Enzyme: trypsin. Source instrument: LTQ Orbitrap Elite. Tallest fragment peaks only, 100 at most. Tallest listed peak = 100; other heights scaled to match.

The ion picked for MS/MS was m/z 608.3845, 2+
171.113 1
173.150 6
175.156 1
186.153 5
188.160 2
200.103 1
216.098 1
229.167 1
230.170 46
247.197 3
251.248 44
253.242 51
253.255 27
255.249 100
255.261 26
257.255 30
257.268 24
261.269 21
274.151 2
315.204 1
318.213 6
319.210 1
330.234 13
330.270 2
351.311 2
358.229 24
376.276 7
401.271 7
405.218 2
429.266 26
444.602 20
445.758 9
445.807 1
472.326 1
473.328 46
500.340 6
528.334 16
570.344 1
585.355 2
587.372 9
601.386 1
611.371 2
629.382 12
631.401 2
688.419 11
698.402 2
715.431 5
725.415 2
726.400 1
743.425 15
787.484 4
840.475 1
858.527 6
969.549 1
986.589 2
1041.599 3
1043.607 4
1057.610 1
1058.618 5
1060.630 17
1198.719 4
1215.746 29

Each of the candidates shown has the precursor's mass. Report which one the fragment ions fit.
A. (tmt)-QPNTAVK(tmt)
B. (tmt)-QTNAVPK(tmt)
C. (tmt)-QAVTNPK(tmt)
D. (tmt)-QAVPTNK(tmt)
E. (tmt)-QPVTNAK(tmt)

Option C.

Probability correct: 90%
Annotation: 376.276 (y1); 473.328 (y2); 587.372 (y3); 688.419 (y4); 787.484 (y5); 858.527 (y6); 358.229 (b1); 429.266 (b2); 528.334 (b3); 629.382 (b4); 743.425 (b5); 840.475 (b6); 570.344 (y3-NH3); 611.371 (b4-H2O); 725.415 (b5-H2O); 726.400 (b5-NH3); 330.234 (a1); 401.271 (a2); 500.340 (a3); 601.386 (a4); 715.431 (a5); 1215.746 (precursor); 230.170 (intact tag)